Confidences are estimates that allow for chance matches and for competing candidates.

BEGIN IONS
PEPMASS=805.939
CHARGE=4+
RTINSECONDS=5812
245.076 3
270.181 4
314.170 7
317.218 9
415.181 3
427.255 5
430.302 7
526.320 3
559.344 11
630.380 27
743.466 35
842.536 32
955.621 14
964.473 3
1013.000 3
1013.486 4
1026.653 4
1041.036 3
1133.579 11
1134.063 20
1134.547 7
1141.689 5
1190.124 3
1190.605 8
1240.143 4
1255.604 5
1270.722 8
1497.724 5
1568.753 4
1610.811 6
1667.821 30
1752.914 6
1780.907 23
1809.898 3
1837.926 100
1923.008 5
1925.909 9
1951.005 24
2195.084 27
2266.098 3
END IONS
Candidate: VAVAGDAAHATGPHLGAGGGLGIEDALVLAELLGK
Confidence: very strong
Mods: none; Formula: C142H234N40O45; Explained intensity: 82%; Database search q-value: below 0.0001; Protein match: FAD-binding domain-containing protein (SMACR_07304, A0A8S8ZJW4); Position in protein: 350-384; Protein's organism: Sordaria macrospora; Residues the ladder does not order: V1-V3, A4-T11, G12-H14, L15-G19, L33-K35
Peak assignments:
317.218	y3
430.302	y4
559.344	y5
630.380	y6
743.466	y7
842.536	y8
955.621	y9
1026.653	y10
1141.689	y11
1270.722	y12
270.181	b3
964.473	b11
1255.604	b14
1610.811	b19
1667.821	b20
1780.907	b21
1837.926	b22
1951.005	b23
2195.084	b25
2266.098	b26
1752.914	a21
1923.008	a23
245.076	int ED
314.170	int LAE
415.181	int GIED
427.255	int LAEL

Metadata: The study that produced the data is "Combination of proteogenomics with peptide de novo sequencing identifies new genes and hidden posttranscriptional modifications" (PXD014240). In terms of species, the sample is from Sordaria macrospora. Sample conditions: strain: R19027 (wild type); genotype: wild type; genome: PRJNA391581; material: mycelium; time: 7 days; medium: BMM liquid medium; method: trypsin digestion, pH 8. The digesting enzyme was trypsin.